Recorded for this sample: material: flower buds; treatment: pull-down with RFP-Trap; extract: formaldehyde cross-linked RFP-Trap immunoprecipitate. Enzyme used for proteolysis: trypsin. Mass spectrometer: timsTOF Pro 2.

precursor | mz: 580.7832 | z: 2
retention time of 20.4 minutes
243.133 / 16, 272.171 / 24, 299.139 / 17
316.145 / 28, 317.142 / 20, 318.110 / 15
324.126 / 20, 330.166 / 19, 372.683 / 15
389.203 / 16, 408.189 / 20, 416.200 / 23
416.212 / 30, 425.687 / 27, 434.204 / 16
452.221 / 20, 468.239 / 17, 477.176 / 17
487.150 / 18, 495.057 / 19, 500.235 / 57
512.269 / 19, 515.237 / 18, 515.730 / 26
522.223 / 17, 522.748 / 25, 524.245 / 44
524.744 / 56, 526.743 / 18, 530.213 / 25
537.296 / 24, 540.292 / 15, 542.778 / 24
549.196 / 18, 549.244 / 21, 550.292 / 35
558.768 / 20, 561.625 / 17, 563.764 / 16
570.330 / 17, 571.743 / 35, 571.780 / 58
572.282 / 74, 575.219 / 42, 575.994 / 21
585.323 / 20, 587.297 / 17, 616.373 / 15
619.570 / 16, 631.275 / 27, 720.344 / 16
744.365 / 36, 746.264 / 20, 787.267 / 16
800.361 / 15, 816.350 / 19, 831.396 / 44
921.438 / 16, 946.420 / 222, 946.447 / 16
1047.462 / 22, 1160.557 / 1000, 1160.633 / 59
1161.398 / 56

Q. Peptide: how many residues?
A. It contains 10 residues.

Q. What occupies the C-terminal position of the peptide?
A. R (arginine).

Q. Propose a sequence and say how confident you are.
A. LTN(deam)SLMMHGR
Confidence: 0.99

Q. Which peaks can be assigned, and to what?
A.
316.145 → y5++
330.166 → b3
372.683 → y6++
416.200 → y7++
500.235 → y4
512.269 → b5-H2O
515.237 → y9-H2O++
515.730 → y9-NH3++
524.245 → y9++
524.744 → y9++ isotope
571.780 → prec-H2O++
572.282 → prec-H2O++ isotope
631.275 → y5
744.365 → y6
831.396 → y7
946.420 → y8
1047.462 → y9
1160.557 → prec

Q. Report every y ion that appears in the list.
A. y4, y5, y6, y7, y8 and y9.

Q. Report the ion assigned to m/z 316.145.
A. Identity of m/z 316.145: y5++ - the last 5 residues (MMHGR), charge 2+.

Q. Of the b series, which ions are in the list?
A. b3.